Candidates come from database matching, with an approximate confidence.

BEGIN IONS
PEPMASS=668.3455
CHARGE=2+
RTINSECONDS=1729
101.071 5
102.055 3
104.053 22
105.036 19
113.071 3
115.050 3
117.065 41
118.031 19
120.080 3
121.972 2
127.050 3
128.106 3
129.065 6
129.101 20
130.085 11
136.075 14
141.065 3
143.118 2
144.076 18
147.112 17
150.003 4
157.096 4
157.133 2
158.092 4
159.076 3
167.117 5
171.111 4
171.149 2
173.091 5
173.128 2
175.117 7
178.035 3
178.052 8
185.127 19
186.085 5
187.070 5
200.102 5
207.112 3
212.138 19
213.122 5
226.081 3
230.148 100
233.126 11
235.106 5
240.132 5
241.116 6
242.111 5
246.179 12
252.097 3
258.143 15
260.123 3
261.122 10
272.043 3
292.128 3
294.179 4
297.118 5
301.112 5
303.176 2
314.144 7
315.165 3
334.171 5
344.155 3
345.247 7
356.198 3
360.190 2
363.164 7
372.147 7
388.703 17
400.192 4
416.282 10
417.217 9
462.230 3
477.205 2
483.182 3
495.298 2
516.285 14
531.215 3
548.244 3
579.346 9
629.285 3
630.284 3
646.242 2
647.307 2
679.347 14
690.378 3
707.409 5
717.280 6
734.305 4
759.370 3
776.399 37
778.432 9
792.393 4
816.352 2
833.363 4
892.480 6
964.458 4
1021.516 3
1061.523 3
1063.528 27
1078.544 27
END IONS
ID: (cam)-SLGENAQYAVVK, 0.60
Measured neutral mass: 1334.676 Da
Annotated peaks: a(2) (230.148) | a(1) (117.065) | y(10) (1078.544) | y(1)-H2O (129.101) | y(1) (147.112) | b(2) (258.143) | imm(Y) (136.075) | y(2) (246.179) | y(1)-NH3 (130.085) | y(4) (416.282) | y(5) (579.346) | y(7) (778.432) | AQY internal (363.164) | NAQ internal (314.144) | GENA internal (372.147) | y(3) (345.247) | y(8) (892.480) | b(2)-H2O (240.132) | imm(Q) (101.071) | GEN internal (301.112) | YAV internal (334.171) | y(6) (707.409) | y(10)-NH3 (1061.523) | b(3) (315.165) | b(6) (629.285) | imm(E) (102.055) | y(6)-NH3 (690.378) | y(9) (1021.516) | QYAV internal (462.230) | NAQY internal (477.205)

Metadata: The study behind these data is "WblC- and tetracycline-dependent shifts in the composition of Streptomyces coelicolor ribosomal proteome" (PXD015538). The sample was obtained from Streptomyces coelicolor A3(2). Experimental condition: strain: A3(2); material: 70S ribosome fraction; genotype: wild type; treatment: untreated. Proteolysis was carried out with trypsin. For these measurements the instrument was Q Exactive and fragmentation was done by HCD.